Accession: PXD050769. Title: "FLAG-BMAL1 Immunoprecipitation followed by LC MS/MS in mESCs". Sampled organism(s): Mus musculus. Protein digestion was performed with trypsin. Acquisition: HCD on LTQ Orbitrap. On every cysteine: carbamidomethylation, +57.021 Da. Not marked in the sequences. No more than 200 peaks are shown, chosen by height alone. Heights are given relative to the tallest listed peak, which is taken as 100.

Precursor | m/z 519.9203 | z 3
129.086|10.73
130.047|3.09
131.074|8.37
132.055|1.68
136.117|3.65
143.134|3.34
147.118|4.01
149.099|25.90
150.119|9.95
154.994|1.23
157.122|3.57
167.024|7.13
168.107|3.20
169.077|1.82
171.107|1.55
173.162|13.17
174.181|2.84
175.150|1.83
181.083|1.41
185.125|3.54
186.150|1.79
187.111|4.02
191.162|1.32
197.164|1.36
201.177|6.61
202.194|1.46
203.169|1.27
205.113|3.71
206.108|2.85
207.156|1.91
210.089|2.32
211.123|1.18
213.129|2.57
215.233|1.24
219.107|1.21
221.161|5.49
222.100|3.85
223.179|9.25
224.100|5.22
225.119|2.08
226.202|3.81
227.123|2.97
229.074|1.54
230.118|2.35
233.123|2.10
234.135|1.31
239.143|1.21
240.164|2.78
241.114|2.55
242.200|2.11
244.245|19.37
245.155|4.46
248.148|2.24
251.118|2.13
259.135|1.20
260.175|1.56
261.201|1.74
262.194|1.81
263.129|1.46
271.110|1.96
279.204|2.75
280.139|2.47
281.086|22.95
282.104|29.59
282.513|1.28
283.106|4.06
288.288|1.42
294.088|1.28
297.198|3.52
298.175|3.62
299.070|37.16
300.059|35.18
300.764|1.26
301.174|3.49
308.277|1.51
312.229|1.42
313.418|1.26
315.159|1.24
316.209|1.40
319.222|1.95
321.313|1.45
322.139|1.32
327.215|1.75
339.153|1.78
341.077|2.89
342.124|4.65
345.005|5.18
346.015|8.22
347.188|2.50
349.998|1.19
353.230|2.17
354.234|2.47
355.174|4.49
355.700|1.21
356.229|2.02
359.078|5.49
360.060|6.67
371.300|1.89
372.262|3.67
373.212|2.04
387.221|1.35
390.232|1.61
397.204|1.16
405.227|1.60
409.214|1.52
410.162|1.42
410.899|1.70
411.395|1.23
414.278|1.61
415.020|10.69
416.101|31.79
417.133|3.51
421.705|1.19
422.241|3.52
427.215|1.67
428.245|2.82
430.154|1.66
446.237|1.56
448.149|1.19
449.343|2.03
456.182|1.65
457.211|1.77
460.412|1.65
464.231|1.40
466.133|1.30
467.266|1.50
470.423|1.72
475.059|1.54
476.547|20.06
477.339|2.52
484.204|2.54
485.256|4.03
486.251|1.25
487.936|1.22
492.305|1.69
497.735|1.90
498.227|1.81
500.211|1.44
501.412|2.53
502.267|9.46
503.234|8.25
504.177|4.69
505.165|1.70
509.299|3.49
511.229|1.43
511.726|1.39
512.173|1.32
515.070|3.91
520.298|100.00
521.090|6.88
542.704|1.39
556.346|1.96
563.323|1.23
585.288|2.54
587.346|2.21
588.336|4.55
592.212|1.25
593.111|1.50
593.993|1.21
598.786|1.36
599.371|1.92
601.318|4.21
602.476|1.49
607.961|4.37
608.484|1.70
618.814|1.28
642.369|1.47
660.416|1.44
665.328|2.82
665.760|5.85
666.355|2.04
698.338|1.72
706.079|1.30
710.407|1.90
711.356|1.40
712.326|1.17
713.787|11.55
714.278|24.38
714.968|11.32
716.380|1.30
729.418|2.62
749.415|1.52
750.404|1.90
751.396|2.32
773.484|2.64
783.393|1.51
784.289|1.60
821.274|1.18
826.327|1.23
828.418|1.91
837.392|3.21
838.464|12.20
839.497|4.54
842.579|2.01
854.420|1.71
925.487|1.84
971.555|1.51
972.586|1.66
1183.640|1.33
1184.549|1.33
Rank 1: MPDNEELKVEEPK
ID confidence: high, 90%
PTMs: none
Chemical formula: C66H108N16O25S
Theoretical neutral mass: 1556.7392 Da
Mass error: -0.1 ppm
Intensity explained: 4%
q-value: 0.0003
Source protein: Zinc finger and SCAN domain-containing protein 10 (Zscan10, Q3URR7)
Organism: Mus musculus
Peaks accounted for:
147.118,y1
187.111,y3^2+
301.174,y5^2+
373.212,y3
502.267,y4
601.318,y5
665.328,y11^2+
729.418,y6
971.555,y8